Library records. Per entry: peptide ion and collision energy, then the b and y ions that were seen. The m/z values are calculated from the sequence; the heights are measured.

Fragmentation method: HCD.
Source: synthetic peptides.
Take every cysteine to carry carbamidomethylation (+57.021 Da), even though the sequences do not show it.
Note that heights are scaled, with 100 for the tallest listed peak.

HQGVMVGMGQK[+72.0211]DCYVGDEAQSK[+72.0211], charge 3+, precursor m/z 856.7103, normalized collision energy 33
1) (110.071,11) [y1²⁺]
2) (266.125,7) [b2]
3) (422.215,4) [b4]
4) (634.304,21) [y5]
5) (749.331,10) [y6]
6) (806.353,100) [y7]
7) (840.385,3) [b8]
8) (864.873,3) [y14²⁺]
9) (905.421,56) [y8]
10) (1068.484,20) [y9]

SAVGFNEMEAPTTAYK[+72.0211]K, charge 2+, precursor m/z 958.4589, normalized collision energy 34
1) (147.113,14) [y1]
2) (159.076,17) [b2]
3) (258.145,20) [b3]
4) (315.166,14) [b4]
5) (347.229,44) [y2]
6) (462.235,8) [b5]
7) (510.292,44) [y3]
8) (581.329,22) [y4]
9) (682.377,15) [y5]
10) (705.320,7) [b7]
11) (783.425,6) [y6]
12) (880.477,100) [y7]
13) (951.515,56) [y8]
14) (1080.557,33) [y9]
15) (1211.598,43) [y10]
16) (1340.640,14) [y11]
17) (1454.683,25) [y12]
18) (1658.773,6) [y14]

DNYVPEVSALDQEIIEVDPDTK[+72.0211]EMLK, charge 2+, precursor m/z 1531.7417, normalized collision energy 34
1) (230.077,100) [b2]
2) (391.237,10) [y3]
3) (393.140,71) [b3]
4) (821.444,18) [y6]
5) (1033.523,90) [y8]
6) (1148.550,27) [y9]
7) (1247.619,16) [y10]
8) (1376.661,13) [y11]
9) (1489.745,16) [y12]

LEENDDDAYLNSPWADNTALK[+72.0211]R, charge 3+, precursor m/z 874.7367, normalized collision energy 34
1) (175.119,100) [y1]
2) (243.134,33) [b2]
3) (559.356,25) [y4]
4) (774.447,29) [y6]
5) (889.474,39) [y7]
6) (960.511,73) [y8]
7) (1146.590,25) [y9]
8) (1243.643,55) [y10]

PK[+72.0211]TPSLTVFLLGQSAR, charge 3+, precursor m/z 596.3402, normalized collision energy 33
1) (175.119,16) [y1]
2) (298.176,9) [b2]
3) (333.188,5) [y3]
4) (399.224,31) [b3]
5) (448.758,5) [b8²⁺]
6) (461.247,9) [y4]
7) (518.268,100) [y5]
8) (583.309,11) [b5]
9) (631.352,67) [y6]
10) (696.393,9) [b6]
11) (744.436,33) [y7]
12) (745.422,9) [y14²⁺]
13) (797.440,21) [b7]
14) (891.505,41) [y8]
15) (896.509,20) [b8]
16) (990.573,4) [y9]
17) (1043.577,8) [b9]

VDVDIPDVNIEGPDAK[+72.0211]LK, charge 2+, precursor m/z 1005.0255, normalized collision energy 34
1) (147.113,27) [y1]
2) (215.103,100) [b2]
3) (260.197,8) [y2]
4) (314.171,22) [b3]
5) (429.198,78) [b4]
6) (460.313,18) [y3]
7) (531.350,29) [y4]
8) (743.430,24) [y6]
9) (800.451,85) [y7]
10) (929.494,38) [y8]
11) (1042.578,18) [y9]
12) (1156.621,25) [y10]
13) (1255.689,18) [y11]
14) (1370.716,8) [y12]
15) (1467.769,92) [y13]

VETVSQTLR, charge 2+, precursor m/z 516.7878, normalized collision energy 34
1) (175.119,19) [y1]
2) (229.118,38) [b2]
3) (259.158,6) [y4²⁺]
4) (288.203,5) [y2]
5) (302.674,1) [y5²⁺]
6) (330.166,8) [b3]
7) (389.251,7) [y3]
8) (517.309,21) [y4]
9) (604.341,69) [y5]
10) (703.410,24) [y6]
11) (804.457,100) [y7]
12) (933.500,19) [y8]